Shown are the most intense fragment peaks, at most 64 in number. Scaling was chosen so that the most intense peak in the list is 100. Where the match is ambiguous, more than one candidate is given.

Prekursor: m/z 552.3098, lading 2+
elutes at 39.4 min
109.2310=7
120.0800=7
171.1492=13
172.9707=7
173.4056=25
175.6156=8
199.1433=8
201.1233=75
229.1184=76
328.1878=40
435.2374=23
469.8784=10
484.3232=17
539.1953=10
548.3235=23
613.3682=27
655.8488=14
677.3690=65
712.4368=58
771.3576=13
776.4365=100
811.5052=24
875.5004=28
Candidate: DLVVELLM[Oxidation]R - very strong, 99%
Calculated mass: 1102.6056 Da; Mass error: -0.5 ppm; Share of listed intensity explained: 85%; Bond coverage: 5 of 8; Taxon: Ferrimicrobium acidiphilum
Fragment matches: 776.44: y6, 229.12: b2, 201.12: a2, 677.37: y5, 712.44: y6-CH4SO, 328.19: b3, 875.50: y7, 613.37: y5-CH4SO, 811.51: y7-CH4SO, 548.32: y4, 435.24: y3, 484.32: y4-CH4SO, 171.15: int(VV-CO), 199.14: int(VV)

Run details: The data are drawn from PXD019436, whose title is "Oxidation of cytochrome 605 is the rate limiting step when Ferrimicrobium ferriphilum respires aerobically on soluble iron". The sample comes from Ferrimicrobium acidiphilum DSM 19497. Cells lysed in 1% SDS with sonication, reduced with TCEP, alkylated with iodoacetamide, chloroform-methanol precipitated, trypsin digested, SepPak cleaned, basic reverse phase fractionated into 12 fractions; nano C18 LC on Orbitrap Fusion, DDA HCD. Experimental condition: strain: DSM 19497; material: cells. Enzyme: trypsin. Spectra were recorded on Orbitrap Fusion using HCD fragmentation.